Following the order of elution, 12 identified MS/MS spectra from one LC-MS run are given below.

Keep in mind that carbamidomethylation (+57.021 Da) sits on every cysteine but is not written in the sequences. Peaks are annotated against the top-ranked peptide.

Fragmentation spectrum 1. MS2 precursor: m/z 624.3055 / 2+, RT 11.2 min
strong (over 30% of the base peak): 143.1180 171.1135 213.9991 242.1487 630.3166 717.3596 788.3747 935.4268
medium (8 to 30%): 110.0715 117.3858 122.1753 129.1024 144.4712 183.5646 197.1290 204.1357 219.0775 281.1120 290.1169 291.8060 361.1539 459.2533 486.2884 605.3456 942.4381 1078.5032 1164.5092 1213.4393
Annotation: 204.1357 y2 +GK | 459.2533 y5 +PGT | 630.3166 y8 +GGG | 717.3596 y9 +S | 788.3747 y10 +A | 935.4268 y11 +M(+15.99) | 171.1135 b2 +VA | 242.1487 b3 +A | 129.1024 y1-H2O | 143.1180 a2 | 219.0775 internal-AM(+15.99) | 290.1169 internal-AAM(+15.99) | 361.1539 internal-AAAM(+15.99)
Best hit: VAAAM(+15.99)ASGGGPGTGK
Confidence: firm, 99%

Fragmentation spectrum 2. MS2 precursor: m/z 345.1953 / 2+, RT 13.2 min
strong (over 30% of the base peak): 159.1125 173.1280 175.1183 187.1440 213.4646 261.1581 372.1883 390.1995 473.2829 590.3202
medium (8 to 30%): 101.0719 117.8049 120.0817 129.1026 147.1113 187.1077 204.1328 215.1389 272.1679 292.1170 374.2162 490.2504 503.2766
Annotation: 147.1113 y1 +K | 204.1328 y2 +G | 261.1581 y3 +G | 390.1995 y4 +E | 503.2766 y5 +I | 590.3202 y6 +S | 187.1077 b2 +VS | 129.1026 y1-H2O | 372.1883 y4-H2O | 159.1125 a2
Best hit: VSIEGGK
Confidence: firm, 99%

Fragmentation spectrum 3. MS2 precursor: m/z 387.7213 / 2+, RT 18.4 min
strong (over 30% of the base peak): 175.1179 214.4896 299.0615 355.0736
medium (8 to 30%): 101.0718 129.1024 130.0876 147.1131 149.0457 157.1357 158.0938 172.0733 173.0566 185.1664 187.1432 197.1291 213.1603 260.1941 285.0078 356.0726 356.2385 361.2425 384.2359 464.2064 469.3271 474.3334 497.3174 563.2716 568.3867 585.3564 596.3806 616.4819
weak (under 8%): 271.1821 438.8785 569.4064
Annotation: 147.1131 y1 +K | 260.1941 y2 +I | 361.2425 y3 +T | 474.3334 y4 +L | 173.0566 b2 +DG | 129.1024 y1-H2O | 130.0876 y1-NH3 | 585.3564 y5-NH3 | 101.0718 immonium Q
Best hit: DGQLTIK
Confidence: good, 90%

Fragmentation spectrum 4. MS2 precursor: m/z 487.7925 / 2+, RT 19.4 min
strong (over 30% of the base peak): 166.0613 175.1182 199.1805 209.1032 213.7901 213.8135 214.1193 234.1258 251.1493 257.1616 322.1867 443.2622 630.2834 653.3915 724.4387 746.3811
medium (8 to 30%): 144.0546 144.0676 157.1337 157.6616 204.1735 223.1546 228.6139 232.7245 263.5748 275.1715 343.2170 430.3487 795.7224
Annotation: 275.1715 y3 +AGK | 443.2622 y5 +PA | 653.3915 y7 +PL | 724.4387 y8 +A | 251.1493 b2 +LH | 322.1867 b3 +A | 257.1616 y3-H2O | 223.1546 a2
Best hit: LHAPLPAAGK
Confidence: good, 90%

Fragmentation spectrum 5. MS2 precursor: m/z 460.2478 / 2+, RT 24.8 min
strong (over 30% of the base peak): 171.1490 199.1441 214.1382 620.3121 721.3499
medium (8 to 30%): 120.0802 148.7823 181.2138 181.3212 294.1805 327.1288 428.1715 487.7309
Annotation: 294.1805 y2 +FK | 620.3121 y5 +PND | 721.3499 y6 +T | 199.1441 b2 +VV | 171.1490 a2 | 327.1288 internal-PND | 120.0802 immonium F
Best hit: VVTPNDFK
Confidence: good, 90%

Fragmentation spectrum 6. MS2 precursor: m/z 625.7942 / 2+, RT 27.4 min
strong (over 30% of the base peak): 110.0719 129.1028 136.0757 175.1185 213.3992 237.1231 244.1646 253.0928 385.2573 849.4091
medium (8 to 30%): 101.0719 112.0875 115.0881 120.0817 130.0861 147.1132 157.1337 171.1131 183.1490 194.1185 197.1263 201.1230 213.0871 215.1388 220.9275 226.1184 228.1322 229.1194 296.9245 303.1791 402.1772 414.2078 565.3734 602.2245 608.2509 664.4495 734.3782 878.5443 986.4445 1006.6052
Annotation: 175.1185 y1 +R | 385.2573 y3 +PI | 734.3782 y6 +SFD | 849.4091 y7 +D | 402.1772 b3 +TYH | 237.1231 a2 | 213.0871 internal-DP | 253.0928 internal-HD | 110.0719 immonium H | 112.0875 immonium R-NH3 | 120.0817 immonium F | 136.0757 immonium Y
Best hit: TYHDSFDPIR
Confidence: good, 90%

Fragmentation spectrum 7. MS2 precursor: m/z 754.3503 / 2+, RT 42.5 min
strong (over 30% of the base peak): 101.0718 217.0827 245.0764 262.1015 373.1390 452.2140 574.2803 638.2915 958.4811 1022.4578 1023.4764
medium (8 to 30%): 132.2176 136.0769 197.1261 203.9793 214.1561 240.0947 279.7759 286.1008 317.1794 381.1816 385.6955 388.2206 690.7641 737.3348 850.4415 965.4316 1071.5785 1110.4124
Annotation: 381.1816 y3 +M(+15.99)SK | 452.2140 y4 +A | 638.2915 y6 +GE | 850.4415 y8 +LV | 245.0764 b2 +DE | 373.1390 b3 +Q | 388.2206 y4-CH4SO | 1071.5785 y11-CH4SO | 217.0827 a2 | 101.0718 immonium Q
Best hit: DEQIGDLVGEAM(+15.99)SK
Confidence: good, 90%

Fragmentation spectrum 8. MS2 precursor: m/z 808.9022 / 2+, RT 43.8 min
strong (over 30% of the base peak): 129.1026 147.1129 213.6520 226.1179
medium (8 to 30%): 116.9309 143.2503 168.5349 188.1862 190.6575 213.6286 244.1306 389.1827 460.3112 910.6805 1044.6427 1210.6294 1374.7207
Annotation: 147.1129 y1 +K | 460.3112 y4 +TLV | 1210.6294 y10 | 244.1306 b2 +DK | 129.1026 y1-H2O | 226.1179 b2-H2O | 389.1827 b3-H2O
Best hit: DKYTDVCQFTLVK
Confidence: good, 90%

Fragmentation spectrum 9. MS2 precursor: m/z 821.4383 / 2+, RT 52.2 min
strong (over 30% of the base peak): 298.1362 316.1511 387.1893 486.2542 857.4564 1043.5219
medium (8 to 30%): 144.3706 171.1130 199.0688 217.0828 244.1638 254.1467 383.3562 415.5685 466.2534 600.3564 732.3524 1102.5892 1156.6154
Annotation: 857.4564 y8 | 1043.5219 y10 +AD | 1156.6154 y11 +I | 217.0828 b2 +DT | 316.1511 b3 +V | 387.1893 b4 +A | 486.2542 b5 +V | 199.0688 b2-H2O | 298.1362 b3-H2O | 171.1130 internal-VA
Best hit: DTVAVIADPSIADQVK
Confidence: good, 90%

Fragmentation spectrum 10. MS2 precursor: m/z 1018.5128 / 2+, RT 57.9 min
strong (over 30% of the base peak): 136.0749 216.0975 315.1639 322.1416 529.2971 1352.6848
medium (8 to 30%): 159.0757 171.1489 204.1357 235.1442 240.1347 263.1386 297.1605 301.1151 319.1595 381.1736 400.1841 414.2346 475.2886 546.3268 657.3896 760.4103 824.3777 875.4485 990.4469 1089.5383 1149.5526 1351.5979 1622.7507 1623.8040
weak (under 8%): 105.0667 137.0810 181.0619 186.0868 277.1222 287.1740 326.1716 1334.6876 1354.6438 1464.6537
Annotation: 475.2886 y5 | 546.3268 y6 +A | 760.4103 y8 +VD | 875.4485 y9 +D | 1089.5383 y11 +VD | 216.0975 b2 +SQ | 315.1639 b3 +V | 414.2346 b4 +V | 529.2971 y6-NH3 | 297.1605 b3-H2O | 287.1740 a3
Best hit: SQVVGTIDFVDDVDAGTVAK
Confidence: good, 90%
Apparently also in the isolation window: SAYVDGQVFSVGADDSTPPADWEKPLDGK (3+, m/z 1017.81): 159.0757 b2 | 204.1357 y2 | 319.1595 y3 | 322.1416 b3 | 657.3896 y6 | 1352.6848 y12

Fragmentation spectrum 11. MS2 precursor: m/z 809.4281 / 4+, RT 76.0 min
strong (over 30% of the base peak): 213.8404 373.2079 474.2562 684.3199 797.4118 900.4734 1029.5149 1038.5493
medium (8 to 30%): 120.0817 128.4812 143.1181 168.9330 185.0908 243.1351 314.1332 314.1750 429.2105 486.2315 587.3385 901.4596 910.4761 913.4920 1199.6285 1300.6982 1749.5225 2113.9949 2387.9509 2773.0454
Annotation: 373.2079 y3 +PEK | 474.2562 y4 +T | 587.3385 y5 +I | 900.4734 y8 +PSE | 1029.5149 y9 +E | 1199.6285 y11 +GI | 684.3199 b6 | 797.4118 b7 +I | 910.4761 b8 +I | 1038.5493 b10 +AG | 185.0908 internal-PS | 243.1351 internal-EI | 314.1332 internal-EPS
Best hit: PVTQEEIIAGIAEIIEEVTGIEPSEITPEK
Confidence: good, 90%

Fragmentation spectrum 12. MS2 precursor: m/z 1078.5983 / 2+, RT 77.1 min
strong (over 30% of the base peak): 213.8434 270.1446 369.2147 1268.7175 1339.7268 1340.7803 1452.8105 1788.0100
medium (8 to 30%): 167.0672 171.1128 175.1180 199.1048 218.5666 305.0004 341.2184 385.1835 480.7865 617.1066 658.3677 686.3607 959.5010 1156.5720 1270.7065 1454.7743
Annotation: 175.1180 y1 +R | 658.3677 y7 | 959.5010 y10 +AMV | 1339.7268 y14 | 1452.8105 y15 +I | 1788.0100 y18 +TSF | 199.1048 b2 +TP | 270.1446 b3 +A | 369.2147 b4 +V | 1268.7175 b13 | 686.3607 b7-H2O | 171.1128 a2 | 341.2184 a4
Best hit: TPAVTSFIAPLVAMVGGGQLAR
Confidence: good, 90%

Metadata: Organism: Mycobacterium tuberculosis. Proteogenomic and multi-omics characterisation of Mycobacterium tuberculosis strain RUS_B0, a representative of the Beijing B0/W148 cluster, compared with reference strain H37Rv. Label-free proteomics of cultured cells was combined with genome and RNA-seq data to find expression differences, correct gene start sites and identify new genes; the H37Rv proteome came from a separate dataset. Cells grown statically in Middlebrook 7H9 with OADC, bead-beating lysis, SDS/DTT, 1D SDS-PAGE, in-gel trypsin digestion (fractionated or total load), C18 cleanup; nano-LC C18 with Q Exactive HF, data-dependent top-25 HCD. Experimental condition: material: cells; medium: Middlebrook 7H9 with OADC; extract: whole-cell lysate, in-gel trypsin digest. The peptides result from digestion with trypsin.